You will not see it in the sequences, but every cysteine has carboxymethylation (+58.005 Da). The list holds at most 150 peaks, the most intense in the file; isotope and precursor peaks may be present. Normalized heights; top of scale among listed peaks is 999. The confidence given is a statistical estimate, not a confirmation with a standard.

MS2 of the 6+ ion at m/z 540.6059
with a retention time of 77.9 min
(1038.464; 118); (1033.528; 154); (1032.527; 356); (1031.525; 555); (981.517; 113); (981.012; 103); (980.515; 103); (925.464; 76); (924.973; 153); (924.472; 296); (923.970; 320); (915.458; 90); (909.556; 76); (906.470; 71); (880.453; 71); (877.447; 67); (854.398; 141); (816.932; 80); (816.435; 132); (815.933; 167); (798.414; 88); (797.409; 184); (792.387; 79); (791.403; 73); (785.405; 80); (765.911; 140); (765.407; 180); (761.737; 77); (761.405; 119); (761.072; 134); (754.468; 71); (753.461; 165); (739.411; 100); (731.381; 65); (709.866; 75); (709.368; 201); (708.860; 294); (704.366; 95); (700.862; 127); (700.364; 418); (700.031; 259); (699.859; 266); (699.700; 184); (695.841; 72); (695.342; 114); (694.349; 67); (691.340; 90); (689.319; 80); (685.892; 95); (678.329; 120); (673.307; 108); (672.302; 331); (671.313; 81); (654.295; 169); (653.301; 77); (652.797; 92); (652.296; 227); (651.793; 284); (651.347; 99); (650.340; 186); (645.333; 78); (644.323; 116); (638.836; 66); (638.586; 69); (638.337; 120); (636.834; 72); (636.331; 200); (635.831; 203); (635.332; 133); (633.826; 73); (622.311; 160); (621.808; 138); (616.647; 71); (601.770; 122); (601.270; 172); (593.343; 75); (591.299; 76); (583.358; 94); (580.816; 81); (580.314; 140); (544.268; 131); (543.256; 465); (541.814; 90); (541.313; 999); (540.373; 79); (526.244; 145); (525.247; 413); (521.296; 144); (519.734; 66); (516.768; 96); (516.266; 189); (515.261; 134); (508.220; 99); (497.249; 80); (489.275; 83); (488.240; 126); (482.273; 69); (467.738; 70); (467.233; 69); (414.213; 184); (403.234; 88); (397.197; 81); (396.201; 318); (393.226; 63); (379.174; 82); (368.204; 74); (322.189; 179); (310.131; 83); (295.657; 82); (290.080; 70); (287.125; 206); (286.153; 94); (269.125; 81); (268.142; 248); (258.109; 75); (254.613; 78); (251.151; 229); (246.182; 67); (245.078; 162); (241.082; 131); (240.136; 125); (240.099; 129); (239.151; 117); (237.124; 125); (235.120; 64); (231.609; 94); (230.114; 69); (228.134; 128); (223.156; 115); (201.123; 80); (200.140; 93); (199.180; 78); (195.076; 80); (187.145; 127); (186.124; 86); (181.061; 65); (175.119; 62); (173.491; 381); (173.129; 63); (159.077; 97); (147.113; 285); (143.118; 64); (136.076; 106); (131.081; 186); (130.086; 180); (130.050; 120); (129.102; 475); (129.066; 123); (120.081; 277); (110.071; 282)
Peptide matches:
- ERQEEQSAAIHISETLEQKPHFESSTVK [99%]
PTMs: none; Error: +0.5 ppm; Intensity explained: 57%; Bond coverage: 20 of 27; Protein: Band 4.1-like protein 3 (EPB41L3, Q9Y2J2)
Marked peaks:
Imm-H: 110.07
Imm-F: 120.08
y1-H2O: 129.10
y1-NH3: 130.09
int SA-CO: 131.08
y1: 147.11
int SA: 159.08
int IS-CO: 173.13
int IS: 201.12
int IH-CO: 223.16
int SAA: 230.11
int PH: 235.12
int QE-H2O: 240.10
y2: 246.18
int IH: 251.15
int QE: 258.11
b2-H2O: 268.14
b2-NH3: 269.13
b2: 286.15
int AIH: 322.19
int AAIH: 393.23
b3-H2O: 396.20
b3: 414.21
y8^2: 467.74
a4: 515.26
y9^2: 516.27
y9^2 13C: 516.77
y5: 521.30
b4-H2O: 525.25
b4: 543.26
y10^2: 580.31
y10^2 13C: 580.82
y11-H2O^2: 635.33
y11-NH3^2: 635.83
y11-NH3^2 13C: 636.33
y11-NH3^2 13C2: 636.83
y6: 650.34
y6 13C: 651.35
b5-H2O: 654.30
b5: 672.30
b5 13C: 673.31
y18^3: 699.70
y12-H2O^2: 699.86
y18^3 13C: 700.03
y18^3 13C2: 700.36
y12^2: 708.86
y12^2 13C: 709.37
y12^2 13C2: 709.87
y20^3: 761.07
y20^3 13C: 761.41
y20^3 13C2: 761.74
y13^2: 765.41
y13^2 13C: 765.91
y7: 797.41
y7 13C: 798.41
y14^2: 815.93
y14^2 13C: 816.44
y14^2 13C2: 816.93
y15^2: 880.45
y16-NH3^2: 915.46
y16^2: 923.97
y16^2 13C: 924.47
y16^2 13C2: 924.97
y17^2: 980.52
y17^2 13C: 981.01
y17^2 13C2: 981.52
y9: 1031.53
y9 13C: 1032.53
y9 13C2: 1033.53

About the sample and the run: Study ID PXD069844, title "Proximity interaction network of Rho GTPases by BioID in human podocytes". Species: Homo sapiens. Conditions of this sample: material: immortalized podocytes, streptavidin pulldown; treatment: BioID bait Cdc42; genotype: wild type. Cleaved with trypsin. These spectra were measured on Orbitrap Fusion.